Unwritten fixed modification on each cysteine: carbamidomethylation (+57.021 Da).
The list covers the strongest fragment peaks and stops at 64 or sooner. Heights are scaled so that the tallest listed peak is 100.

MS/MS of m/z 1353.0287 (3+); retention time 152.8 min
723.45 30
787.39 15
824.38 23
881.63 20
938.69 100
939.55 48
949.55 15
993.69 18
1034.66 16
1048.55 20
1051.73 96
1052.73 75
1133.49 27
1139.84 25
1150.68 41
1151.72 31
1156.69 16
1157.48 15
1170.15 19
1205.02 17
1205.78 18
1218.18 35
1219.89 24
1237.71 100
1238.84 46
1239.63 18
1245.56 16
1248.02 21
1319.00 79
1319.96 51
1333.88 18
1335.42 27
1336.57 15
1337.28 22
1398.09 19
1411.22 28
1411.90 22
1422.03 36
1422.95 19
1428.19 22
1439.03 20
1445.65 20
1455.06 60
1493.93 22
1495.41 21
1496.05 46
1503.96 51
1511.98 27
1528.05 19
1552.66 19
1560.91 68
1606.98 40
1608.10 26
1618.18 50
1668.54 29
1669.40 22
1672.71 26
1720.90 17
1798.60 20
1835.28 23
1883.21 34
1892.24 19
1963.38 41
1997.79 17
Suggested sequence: ILVTPHIAFFSDEAVQNLVEGGLNAALSVINTGTCETR
Confidence: highly likely
Other possibilities: none
Chemical formula: C178H286N48O58S; Monoisotopic mass: 4056.0626 Da; Error: +0.4 ppm; Cleavages seen: 11 of 37; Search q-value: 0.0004; Measured neutral mass: 4056.064 Da; Residues the ladder does not order: I1-F10, S11-N17, L18-V19, E20-L23, N24-A25, A26-L27, G33-R38
What each peak is:
- 723.45: y6
- 824.38: y7
- 938.69: y8
- 939.55: y8 M+1
- 1034.66: y9-NH3
- 1048.55: b19++
- 1051.73: y9
- 1052.73: y9 M+1
- 1139.84: b10
- 1150.68: y10
- 1151.72: y10 M+1
- 1219.89: y11-H2O
- 1237.71: y11
- 1238.84: y11 M+1
- 1319.00: b25++
- 1333.88: y12-NH3
- 1411.22: b27++
- 1422.03: y13
- 1422.95: y13 M+1
- 1445.65: b28-H2O++
- 1503.96: b29++
- 1606.98: y15
- 1608.10: y15 M+1
- 1883.21: b17
- 1963.38: y19

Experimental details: The sample material stems from Staphylococcus aureus subsp. aureus str. Newman. The peptides come from proteins digested with trypsin. The method of fragmentation was CID. Fragment tolerance: 0.5 m/z.